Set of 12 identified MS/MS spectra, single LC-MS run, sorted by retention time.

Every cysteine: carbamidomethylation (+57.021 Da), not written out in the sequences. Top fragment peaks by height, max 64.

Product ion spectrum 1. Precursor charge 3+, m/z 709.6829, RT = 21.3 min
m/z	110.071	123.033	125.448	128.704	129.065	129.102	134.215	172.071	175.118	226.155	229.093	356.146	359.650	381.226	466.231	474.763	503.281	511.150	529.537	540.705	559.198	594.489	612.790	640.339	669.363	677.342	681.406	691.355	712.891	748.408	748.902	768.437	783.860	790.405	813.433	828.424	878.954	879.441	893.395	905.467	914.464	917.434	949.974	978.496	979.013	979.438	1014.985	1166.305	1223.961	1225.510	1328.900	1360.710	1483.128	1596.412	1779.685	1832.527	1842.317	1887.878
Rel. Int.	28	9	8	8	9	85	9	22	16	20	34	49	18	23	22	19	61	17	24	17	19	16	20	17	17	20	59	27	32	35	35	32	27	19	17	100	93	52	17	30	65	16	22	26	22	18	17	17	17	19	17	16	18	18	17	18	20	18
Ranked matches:
1. NGGAATCASSRPTQPGLAAPSR, probability 90%
Chemical formula: C85H143N31O31S; Precursor neutral mass: 2126.027 Da
Peak identities: b(2) = 172.071; y(1) = 175.118; b(3) = 229.093; y(13)^2 = 669.363; y(14)^2 = 712.891; y(15)^2 = 748.408; y(8) = 768.437; y(16)^2 = 828.424; y(17)^2 = 878.954; y(18)-H2O^2 = 905.467; y(18)^2 = 914.464; y(19)^2 = 949.974; y(20)^2 = 978.496

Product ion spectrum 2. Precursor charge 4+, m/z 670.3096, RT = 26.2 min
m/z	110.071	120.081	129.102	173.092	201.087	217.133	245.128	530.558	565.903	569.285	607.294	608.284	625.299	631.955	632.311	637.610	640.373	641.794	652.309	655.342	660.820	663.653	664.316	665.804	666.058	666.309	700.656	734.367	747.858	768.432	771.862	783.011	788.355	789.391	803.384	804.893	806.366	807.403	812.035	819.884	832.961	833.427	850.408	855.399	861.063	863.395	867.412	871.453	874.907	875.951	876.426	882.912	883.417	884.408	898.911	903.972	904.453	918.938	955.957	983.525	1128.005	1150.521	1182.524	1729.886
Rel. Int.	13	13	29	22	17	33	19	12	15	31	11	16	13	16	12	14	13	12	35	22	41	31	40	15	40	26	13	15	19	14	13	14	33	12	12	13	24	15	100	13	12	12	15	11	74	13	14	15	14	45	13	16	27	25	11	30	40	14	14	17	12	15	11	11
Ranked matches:
1. PFACGECDKTYTHQSQLTEHLR, probability 90%
Chemical formula: C113H172N34O38S2; Precursor neutral mass: 2677.209 Da
Peak identities: imm. H = 110.071; imm. F = 120.081; a(2) = 217.133; b(2) = 245.128; b(14)^3 = 565.903; y(5) = 655.342; parent-H2O^4 = 665.804; parent-NH3^4 = 666.058; parent-NH3^4+i = 666.309; y(6) = 768.432; y(19)^3 = 788.355; y(13)^2 = 807.403; y(20)^3 = 812.035; y(21)^3 = 861.063; y(14)^2 = 871.453; y(8) = 983.525

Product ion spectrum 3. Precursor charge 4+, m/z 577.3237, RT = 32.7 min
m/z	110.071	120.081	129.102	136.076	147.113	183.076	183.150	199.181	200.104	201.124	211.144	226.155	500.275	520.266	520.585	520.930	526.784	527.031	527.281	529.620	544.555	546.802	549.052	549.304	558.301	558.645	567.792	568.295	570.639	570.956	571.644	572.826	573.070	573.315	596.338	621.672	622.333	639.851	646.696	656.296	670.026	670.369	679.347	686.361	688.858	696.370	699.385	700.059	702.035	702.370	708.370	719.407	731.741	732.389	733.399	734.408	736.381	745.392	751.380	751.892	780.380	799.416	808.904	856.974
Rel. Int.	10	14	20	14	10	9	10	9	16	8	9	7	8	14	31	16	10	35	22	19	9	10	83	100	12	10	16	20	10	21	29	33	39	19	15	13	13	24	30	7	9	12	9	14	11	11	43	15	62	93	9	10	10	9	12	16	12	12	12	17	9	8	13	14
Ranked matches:
1. LPSAPKPISHSVSSVNLRFGGR, probability 90%
Chemical formula: C102H168N32O29; Precursor neutral mass: 2305.266 Da
Peak identities: imm. H = 110.071; imm. F = 120.081; a(2) = 183.150; b(2) = 211.144; y(10)^2 = 546.802; y(21)^4 = 549.052; b(11)-H2O^2 = 549.304; y(16)^3 = 571.644; parent-H2O^4 = 572.826; parent-NH3^4 = 573.070; parent-NH3^4+i = 573.315; y(11)^2 = 596.338; y(12)^2 = 639.851; y(18)^3 = 646.696; y(19)^3 = 670.369; b(14)-NH3^2 = 686.361; y(20)^3 = 699.385; y(13)^2 = 708.370; y(21)^3 = 731.741; y(14)^2 = 751.892; y(15)-H2O^2 = 799.416; y(16)^2 = 856.974

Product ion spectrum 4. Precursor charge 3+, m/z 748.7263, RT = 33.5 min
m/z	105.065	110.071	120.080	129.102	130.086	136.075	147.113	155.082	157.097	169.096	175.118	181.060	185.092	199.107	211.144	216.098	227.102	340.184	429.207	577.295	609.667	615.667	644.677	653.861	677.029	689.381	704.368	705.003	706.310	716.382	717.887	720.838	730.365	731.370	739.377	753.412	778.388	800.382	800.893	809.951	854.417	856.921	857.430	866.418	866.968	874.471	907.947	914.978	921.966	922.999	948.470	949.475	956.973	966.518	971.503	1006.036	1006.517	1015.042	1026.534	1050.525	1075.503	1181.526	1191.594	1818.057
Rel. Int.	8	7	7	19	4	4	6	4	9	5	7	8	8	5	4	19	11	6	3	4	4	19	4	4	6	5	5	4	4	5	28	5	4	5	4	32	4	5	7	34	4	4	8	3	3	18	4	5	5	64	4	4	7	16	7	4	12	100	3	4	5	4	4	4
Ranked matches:
1. SQPSPELAGAVIHARAPAVGCR, probability 99%
Chemical formula: C95H158N32O29S; Precursor neutral mass: 2243.157 Da
Peak identities: imm. H = 110.071; int VG-CO = 129.102; int VG = 157.097; int AP = 169.096; y(1) = 175.118; int PS = 185.092; int PE-CO = 199.107; b(2) = 216.098; int PE = 227.102; int PEL = 340.184; y(19)^3 = 644.677; y(12)^2 = 653.861; y(20)^3 = 677.029; y(13)^2 = 689.381; y(14)^2 = 717.887; y(7) = 730.365; y(15)^2 = 753.412; y(16)^2 = 809.951; y(17)^2 = 874.471; y(18)^2 = 922.999; y(19)^2 = 966.518; y(20)-H2O^2 = 1006.036; y(20)-NH3^2 = 1006.517; y(20)^2 = 1015.042; b(21)-H2O^2 = 1026.534

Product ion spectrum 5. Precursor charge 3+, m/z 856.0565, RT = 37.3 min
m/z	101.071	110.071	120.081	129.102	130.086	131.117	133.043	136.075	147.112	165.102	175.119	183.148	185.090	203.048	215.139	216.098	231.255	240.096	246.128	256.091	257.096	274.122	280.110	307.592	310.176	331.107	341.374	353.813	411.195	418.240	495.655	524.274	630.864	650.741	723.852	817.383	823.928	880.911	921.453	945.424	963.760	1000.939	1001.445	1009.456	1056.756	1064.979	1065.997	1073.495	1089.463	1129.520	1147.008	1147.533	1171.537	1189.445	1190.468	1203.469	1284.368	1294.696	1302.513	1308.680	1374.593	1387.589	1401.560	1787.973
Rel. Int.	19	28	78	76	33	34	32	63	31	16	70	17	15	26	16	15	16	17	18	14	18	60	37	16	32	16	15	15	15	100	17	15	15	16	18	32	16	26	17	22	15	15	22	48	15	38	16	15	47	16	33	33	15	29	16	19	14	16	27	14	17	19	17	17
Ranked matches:
1. ICFQGAEQGELLNPCRCDGSVR, probability 90%
Chemical formula: C104H168N34O36S3; Precursor neutral mass: 2565.148 Da
Peak identities: imm. Q = 101.071; imm. F = 120.081; imm. C(cam) = 133.043; y(1) = 175.119; a(2) = 246.128; b(2) = 274.122; y(4) = 418.240; y(12)^2 = 723.852; y(15)^2 = 880.911; y(16)^2 = 945.424; y(18)-NH3^2 = 1000.939; y(18)-NH3^2+i = 1001.445; y(18)^2 = 1009.456; y(19)-NH3^2 = 1064.979; y(19)^2 = 1073.495; y(9)-NH3 = 1089.463; b(20)^2 = 1147.008

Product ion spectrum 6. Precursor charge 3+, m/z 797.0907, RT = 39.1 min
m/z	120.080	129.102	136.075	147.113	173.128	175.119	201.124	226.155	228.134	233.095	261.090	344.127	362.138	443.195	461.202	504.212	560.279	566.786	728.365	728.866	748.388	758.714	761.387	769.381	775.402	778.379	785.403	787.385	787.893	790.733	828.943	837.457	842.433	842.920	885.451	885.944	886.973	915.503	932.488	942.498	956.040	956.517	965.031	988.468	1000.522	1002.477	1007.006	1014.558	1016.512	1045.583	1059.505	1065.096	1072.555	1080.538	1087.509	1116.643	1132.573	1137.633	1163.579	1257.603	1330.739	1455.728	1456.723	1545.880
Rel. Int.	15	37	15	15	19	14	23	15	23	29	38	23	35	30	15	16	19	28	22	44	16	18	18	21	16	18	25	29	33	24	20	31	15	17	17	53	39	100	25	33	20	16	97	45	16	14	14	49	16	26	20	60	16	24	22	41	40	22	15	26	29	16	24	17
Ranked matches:
1. METVVGVQSQTLAINEAEIKTK, probability 90%
Chemical formula: C102H177N27O36S; Precursor neutral mass: 2388.250 Da
Peak identities: y(1)-H2O = 129.102; y(1) = 147.113; int TV-CO = 173.128; int TV = 201.124; int VQ = 228.134; a(2) = 233.095; b(2) = 261.090; b(3)-H2O = 344.127; b(3) = 362.138; b(4)-H2O = 443.195; b(4) = 461.202; b(5) = 560.279; y(15)-NH3^2 = 828.943; y(15)^2 = 837.457; y(17)^2 = 915.503; y(8) = 932.488; y(18)-H2O^2 = 956.040; y(18)-NH3^2 = 956.517; y(18)^2 = 965.031; y(19)^2 = 1014.558; y(9) = 1045.583; b(10) = 1059.505; y(20)^2 = 1065.096; y(10) = 1116.643; y(12) = 1330.739

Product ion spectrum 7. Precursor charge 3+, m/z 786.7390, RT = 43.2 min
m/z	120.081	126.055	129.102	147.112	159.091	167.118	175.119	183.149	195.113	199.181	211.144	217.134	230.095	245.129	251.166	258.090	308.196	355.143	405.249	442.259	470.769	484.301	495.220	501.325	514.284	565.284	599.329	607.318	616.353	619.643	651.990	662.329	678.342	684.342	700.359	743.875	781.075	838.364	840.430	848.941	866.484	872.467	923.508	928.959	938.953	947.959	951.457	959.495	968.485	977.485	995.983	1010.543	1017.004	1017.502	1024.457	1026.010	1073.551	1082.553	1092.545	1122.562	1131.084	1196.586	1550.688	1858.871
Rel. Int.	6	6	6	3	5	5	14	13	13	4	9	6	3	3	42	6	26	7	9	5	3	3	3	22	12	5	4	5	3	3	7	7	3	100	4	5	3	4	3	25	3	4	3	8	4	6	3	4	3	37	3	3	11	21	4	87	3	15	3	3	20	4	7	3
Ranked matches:
1. PPLPPCPISWGESGPAVDGIRR, probability 99%
Chemical formula: C105H164N30O30S; Precursor neutral mass: 2357.195 Da
Peak identities: imm. W = 159.091; a(2) = 167.118; y(1) = 175.119; int PL-CO = 183.149; b(2) = 195.113; int PL = 211.144; int PC-CO = 230.095; y(4)^2 = 251.166; int PC = 258.090; b(3) = 308.196; int PPC = 355.143; b(4) = 405.249; y(8)^2 = 442.259; y(9)^2 = 470.769; y(4) = 501.325; y(10)^2 = 514.284; int PLPPC = 565.284; y(5)-NH3 = 599.329; y(12)^2 = 607.318; y(5) = 616.353; b(6) = 662.329; y(19)^3 = 684.342; y(13)^2 = 700.359; y(14)^2 = 743.875; y(16)-NH3^2 = 840.430; y(16)^2 = 848.941; y(8)-NH3 = 866.484; b(8) = 872.467; y(9)-NH3 = 923.508; y(17)^2 = 928.959; b(9) = 959.495; y(18)-H2O^2 = 968.485; y(18)^2 = 977.485; y(10)-NH3 = 1010.543; y(19)-H2O^2 = 1017.004; y(19)-NH3^2 = 1017.502; y(19)^2 = 1026.010; y(20)-H2O^2 = 1073.551; y(20)^2 = 1082.553; b(21)^2 = 1092.545; y(21)-NH3^2 = 1122.562; y(21)^2 = 1131.084

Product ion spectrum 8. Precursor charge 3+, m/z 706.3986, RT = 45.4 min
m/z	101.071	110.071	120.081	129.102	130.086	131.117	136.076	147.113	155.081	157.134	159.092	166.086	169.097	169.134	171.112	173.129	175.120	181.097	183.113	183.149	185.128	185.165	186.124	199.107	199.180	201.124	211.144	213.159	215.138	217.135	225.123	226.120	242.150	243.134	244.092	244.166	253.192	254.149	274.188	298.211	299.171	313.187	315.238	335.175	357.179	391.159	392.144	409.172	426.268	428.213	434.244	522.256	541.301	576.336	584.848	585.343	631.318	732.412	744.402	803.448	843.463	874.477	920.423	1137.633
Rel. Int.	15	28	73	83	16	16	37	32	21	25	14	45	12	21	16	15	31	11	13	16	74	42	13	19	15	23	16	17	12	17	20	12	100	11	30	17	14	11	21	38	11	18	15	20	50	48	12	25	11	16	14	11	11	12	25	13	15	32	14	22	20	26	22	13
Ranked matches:
1. VLGKGPYQLSSLAAGGALVGMK, probability 90%
Chemical formula: C95H161N25O27S; Precursor neutral mass: 2116.174 Da
Peak identities: imm. Q = 101.071; y(1)-H2O = 129.102; y(1)-NH3 = 130.086; imm. Y = 136.076; y(1) = 147.113; a(2) = 185.165; b(2) = 213.159; y(3) = 335.175; y(4) = 434.244; y(8) = 732.412; y(9) = 803.448; b(8) = 843.463; y(10) = 874.477

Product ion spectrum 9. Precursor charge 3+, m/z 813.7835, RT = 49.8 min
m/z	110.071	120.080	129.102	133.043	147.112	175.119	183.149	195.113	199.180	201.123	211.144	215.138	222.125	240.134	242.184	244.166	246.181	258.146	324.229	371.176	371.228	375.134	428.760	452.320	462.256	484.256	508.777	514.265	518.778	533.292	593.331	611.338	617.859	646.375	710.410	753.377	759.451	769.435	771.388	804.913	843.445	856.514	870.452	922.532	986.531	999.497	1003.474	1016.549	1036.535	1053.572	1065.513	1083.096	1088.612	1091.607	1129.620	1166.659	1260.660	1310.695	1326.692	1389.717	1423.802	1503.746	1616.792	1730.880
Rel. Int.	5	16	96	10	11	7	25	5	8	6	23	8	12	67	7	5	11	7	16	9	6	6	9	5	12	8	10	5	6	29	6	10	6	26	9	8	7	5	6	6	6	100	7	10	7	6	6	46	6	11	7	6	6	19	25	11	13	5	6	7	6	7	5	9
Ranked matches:
1. EKPILKNLNEMLCPIIASEVK, probability 99%
Chemical formula: C108H187N27O32S2; Precursor neutral mass: 2438.329 Da
Peak identities: y(1)-H2O = 129.102; imm. C(cam) = 133.043; y(1) = 147.112; int PI-CO = 183.149; int PI = 211.144; b(2)-H2O = 240.134; int LK = 242.184; y(2) = 246.181; b(2) = 258.146; int PIL = 324.229; int LCP = 371.176; y(7)-H2O^2 = 371.228; int NEM = 375.134; y(8)^2 = 428.760; int KPIL = 452.320; y(4) = 462.256; int LCPI = 484.256; y(9)^2 = 508.777; y(5) = 533.292; int PIIASE = 611.338; y(6) = 646.375; y(7) = 759.451; y(8) = 856.514; y(17)^2 = 986.531; y(9) = 1016.549; y(19)-NH3^2 = 1083.096; y(19)^2 = 1091.607; y(10) = 1129.620; y(11) = 1260.660; b(11) = 1310.695; y(12) = 1389.717; b(12) = 1423.802; y(13) = 1503.746; y(15) = 1730.880

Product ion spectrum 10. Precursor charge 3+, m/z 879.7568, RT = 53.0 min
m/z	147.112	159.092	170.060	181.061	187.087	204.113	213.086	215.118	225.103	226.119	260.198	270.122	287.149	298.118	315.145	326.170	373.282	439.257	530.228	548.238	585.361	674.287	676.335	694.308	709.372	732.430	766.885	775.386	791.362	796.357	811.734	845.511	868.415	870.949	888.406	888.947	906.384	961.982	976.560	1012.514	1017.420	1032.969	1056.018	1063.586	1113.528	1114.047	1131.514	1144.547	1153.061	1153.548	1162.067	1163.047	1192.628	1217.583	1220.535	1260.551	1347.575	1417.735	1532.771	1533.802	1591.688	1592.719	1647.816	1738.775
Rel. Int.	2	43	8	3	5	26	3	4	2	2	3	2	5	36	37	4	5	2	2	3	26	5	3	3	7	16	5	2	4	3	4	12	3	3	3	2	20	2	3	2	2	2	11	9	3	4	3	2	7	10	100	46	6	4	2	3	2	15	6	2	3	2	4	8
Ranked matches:
1. WQPDSTFKDDPQESMLFPDILK, probability 99%
Chemical formula: C120H177N27O38S; Precursor neutral mass: 2636.249 Da
Peak identities: y(1) = 147.112; imm. W = 159.092; int PD = 213.086; int QP = 226.119; y(2) = 260.198; a(2) = 287.149; b(2)-NH3 = 298.118; b(2) = 315.145; int PDI = 326.170; y(3) = 373.282; int PDIL = 439.257; int PDSTF = 548.238; y(5) = 585.361; int PDSTFK = 676.335; y(12)^2 = 709.372; y(6) = 732.430; y(13)^2 = 766.885; y(7) = 845.511; y(16)^2 = 961.982; y(8) = 976.560; y(17)^2 = 1012.514; y(18)^2 = 1056.018; y(9) = 1063.586; y(19)^2 = 1113.528; y(20)-H2O^2 = 1153.061; y(20)-NH3^2 = 1153.548; y(20)^2 = 1162.067; y(10) = 1192.628; y(21)-NH3^2 = 1217.583; b(10) = 1220.535; y(12) = 1417.735; y(13) = 1532.771; y(14) = 1647.816

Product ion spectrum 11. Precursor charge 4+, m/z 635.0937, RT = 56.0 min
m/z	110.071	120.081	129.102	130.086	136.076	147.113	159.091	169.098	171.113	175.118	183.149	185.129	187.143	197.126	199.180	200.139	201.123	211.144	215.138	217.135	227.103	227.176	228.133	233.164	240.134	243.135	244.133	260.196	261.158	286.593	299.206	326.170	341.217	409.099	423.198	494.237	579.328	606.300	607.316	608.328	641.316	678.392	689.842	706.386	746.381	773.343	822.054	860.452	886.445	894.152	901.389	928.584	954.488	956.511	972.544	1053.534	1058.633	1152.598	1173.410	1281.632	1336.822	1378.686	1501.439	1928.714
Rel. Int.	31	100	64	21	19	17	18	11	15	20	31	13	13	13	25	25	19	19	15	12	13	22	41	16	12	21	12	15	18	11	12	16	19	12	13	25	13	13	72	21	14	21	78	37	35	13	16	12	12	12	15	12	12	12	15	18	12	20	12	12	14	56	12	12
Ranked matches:
1. HAVDALVLNILPEVLERQCGYK, probability 90%
Chemical formula: C113H185N31O33S; Precursor neutral mass: 2536.346 Da
Peak identities: imm. H = 110.071; y(1)-H2O = 129.102; y(1)-NH3 = 130.086; imm. Y = 136.076; y(1) = 147.113; int PEV = 326.170; int LNI = 341.217; b(4) = 423.198; b(5) = 494.237; a(6) = 579.328; b(6) = 607.316; y(10)^2 = 641.316; a(7) = 678.392; y(11)^2 = 689.842; b(7) = 706.386; y(12)^2 = 746.381; y(9) = 1152.598; y(10) = 1281.632; y(11) = 1378.686

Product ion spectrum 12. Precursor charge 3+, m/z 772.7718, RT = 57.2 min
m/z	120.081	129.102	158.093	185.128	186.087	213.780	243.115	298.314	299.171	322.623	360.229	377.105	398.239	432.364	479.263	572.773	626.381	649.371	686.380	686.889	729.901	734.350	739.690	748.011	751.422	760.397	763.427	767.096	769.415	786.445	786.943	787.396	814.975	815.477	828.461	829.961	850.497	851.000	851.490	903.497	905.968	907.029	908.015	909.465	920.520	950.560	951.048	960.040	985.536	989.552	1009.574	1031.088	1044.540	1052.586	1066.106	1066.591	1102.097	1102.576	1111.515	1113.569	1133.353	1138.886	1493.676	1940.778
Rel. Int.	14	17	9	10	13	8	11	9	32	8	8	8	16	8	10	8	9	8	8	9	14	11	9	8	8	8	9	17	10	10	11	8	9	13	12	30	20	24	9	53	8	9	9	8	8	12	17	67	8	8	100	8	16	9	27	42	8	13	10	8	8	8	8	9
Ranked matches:
1. NAIVLFSLSAAGVTQELAISRR, probability 90%
Chemical formula: C102H174N30O31; Precursor neutral mass: 2315.294 Da
Peak identities: imm. F = 120.081; a(2) = 158.093; int AI = 185.128; b(2) = 186.087; b(3) = 299.171; int VLF = 360.229; b(4) = 398.239; y(13)^2 = 686.380; y(14)^2 = 729.901; parent-NH3^3 = 767.096; y(15)^2 = 786.445; y(15)^2+i = 786.943; y(16)^2 = 829.961; y(17)^2 = 903.497; y(18)^2 = 960.040; y(19)^2 = 1009.574; y(20)^2 = 1066.106

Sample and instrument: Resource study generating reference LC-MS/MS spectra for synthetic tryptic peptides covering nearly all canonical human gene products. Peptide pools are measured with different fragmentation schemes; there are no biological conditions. Recorded for this sample: run type: standard. Fragmentation: HCD. These are synthetic peptides, not a digest.